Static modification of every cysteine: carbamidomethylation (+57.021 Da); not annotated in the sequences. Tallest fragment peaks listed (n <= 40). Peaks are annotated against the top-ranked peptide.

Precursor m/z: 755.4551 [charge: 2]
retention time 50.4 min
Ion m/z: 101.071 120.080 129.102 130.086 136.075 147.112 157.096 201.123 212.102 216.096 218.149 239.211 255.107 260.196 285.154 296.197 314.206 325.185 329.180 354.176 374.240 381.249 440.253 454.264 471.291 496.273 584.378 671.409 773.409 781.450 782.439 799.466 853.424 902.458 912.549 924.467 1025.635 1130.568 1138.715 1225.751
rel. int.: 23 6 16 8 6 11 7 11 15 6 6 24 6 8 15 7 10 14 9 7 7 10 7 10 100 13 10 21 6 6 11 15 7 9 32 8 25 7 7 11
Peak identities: 147.112 (y1+ +K); 260.196 (y2+ +L); 374.240 (y3+ +N); 471.291 (y4+ +P); 584.378 (y5+ +L); 671.409 (y6+ +S); 799.466 (y7+ +Q); 912.549 (y8+ +L); 1025.635 (y9+ +L); 1138.715 (y10+ +L); 1225.751 (y11+ +S); 157.096 (b2+ +VG); 285.154 (b3+ +Q); 130.086 (y1-NH3+); 454.264 (y4-NH3+); 781.450 (y7-H2O+); 782.439 (y7-NH3+); 354.176 (b4-H2O+); 129.102 (a2+); 201.123 (internal SL); 212.102 (internal PN); 216.096 (internal QS); 296.197 (internal SLL-H2O); 314.206 (internal SLL); 325.185 (internal LPN); 329.180 (internal QSL); 101.071 (immonium Q)
Ranked matches:
  VGQSLLLQSLPNLK | confident
Formula: C68H120N18O20 | Calculated mass: 1508.8926 Da | Mass error: +2.0 ppm | Backbone bonds with an ion: 12 of 13 | Precursor neutral mass: 1508.896 Da | Order not shown by the fragments: V1-G2

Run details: The digestion used trypsin. Measured on Q Exactive HF-X.